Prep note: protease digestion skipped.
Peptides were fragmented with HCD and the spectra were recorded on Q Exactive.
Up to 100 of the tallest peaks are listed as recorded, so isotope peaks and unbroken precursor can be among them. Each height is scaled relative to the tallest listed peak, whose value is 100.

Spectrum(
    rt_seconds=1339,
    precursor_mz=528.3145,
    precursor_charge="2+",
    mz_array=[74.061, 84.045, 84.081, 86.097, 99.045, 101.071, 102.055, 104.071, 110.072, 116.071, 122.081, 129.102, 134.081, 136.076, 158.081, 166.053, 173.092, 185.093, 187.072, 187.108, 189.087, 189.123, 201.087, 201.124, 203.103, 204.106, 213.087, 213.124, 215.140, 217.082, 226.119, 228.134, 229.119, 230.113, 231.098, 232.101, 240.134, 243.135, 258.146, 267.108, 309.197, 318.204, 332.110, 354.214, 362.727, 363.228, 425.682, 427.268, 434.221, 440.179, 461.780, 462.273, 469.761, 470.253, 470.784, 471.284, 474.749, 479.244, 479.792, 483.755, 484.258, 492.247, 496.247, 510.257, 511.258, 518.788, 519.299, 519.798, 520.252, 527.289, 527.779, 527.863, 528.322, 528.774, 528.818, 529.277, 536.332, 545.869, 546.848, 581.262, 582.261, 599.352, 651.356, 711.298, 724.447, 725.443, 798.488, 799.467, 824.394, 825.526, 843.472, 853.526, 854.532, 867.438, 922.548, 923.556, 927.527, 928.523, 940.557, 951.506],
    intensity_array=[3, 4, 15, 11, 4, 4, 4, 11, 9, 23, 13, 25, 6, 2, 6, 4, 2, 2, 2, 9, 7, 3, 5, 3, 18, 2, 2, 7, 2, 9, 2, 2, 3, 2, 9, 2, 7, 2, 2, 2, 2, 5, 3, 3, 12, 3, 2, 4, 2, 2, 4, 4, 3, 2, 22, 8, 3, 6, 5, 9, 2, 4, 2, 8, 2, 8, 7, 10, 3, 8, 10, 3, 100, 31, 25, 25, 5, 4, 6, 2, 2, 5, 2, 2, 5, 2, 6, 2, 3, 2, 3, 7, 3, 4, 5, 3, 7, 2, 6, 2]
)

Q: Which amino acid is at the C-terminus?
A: P, that is, proline.

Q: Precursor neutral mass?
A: 1054.614 Da, obtained as 2 × (m/z − 1.00728).

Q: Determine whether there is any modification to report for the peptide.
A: No modification to report.

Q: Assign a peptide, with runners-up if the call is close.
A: KEKRPTISP (prob. 0.99)

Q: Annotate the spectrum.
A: 74.061 (immonium T), 84.045 (immonium E-18), 84.081 (immonium K-17), 86.097 (immonium L/I), 102.055 (immonium E), 116.071 (y1), 185.093 (y2-18), 203.103 (y2), 204.106 (y2+i), 240.134 (b2-18), 258.146 (b2), 427.268 (b7^2), 461.780 (b8-18^2), 462.273 (b8-17^2), 470.784 (b8^2), 471.284 (b8^2+i), 519.798 (p-17^2), 798.488 (y7), 853.526 (b7), 854.532 (b7+i), 922.548 (b8-18), 923.556 (b8-18+i), 927.527 (y8), 928.523 (y8+i), 940.557 (b8)

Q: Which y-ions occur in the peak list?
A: y1, y2, y7 and y8.

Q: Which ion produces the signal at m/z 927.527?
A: The peak at m/z 927.527 is the ion y8, which here means the last 8 residues (EKRPTISP), charge 1+.

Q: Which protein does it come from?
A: Dual specificity protein phosphatase 16 (DUSP16, Q9BY84), residues 275 to 283.